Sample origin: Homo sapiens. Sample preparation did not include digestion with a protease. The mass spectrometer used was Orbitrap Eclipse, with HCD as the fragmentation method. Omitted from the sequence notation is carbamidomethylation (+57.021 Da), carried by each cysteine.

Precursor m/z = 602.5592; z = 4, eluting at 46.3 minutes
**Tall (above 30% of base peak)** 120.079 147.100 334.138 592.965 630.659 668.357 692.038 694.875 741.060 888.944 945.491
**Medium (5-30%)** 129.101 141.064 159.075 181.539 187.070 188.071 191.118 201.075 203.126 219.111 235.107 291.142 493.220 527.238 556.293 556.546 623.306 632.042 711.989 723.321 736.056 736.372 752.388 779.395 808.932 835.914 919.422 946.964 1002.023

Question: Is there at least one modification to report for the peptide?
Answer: No, nothing to report.

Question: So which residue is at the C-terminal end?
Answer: Cysteine (C).

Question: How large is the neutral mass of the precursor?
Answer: 2406.208 Da, the result of (m/z minus 1.00728) times 4.

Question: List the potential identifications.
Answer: ADFALLCLDGKRKPVTEARSC (prob. 0.99)

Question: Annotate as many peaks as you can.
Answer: imm F at 120.079, a2 at 159.075, b2 at 187.070, FA-28 internal at 191.118, FA internal at 219.111, b3 at 334.138, y4 at 493.220, y15(3+) at 592.965, y16(3+) at 630.659, y17(3+) at 668.357, y18(3+) at 692.038, y12(2+) at 694.875, y6 at 723.321, y19(3+) at 741.060, y13(2+) at 752.388, y20(3+) at 779.395, y14(2+) at 808.932, y15(2+) at 888.944, y8 at 919.422, y16(2+) at 945.491, y17(2+) at 1002.023

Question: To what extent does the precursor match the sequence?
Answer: Taking 602.5610 as the calculated m/z, the error equals -2.9 ppm.

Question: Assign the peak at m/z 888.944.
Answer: mz=888.944; ion=y15(2+); description=the last 15 residues (CLDGKRKPVTEARSC), charge 2+

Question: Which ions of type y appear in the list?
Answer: y4, y6, y8, y12, y13, y14, y15, y16, y17, y18, y19 and y20.

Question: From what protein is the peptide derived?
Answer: Lactotransferrin (LTF, P02788), residues 588 to 608.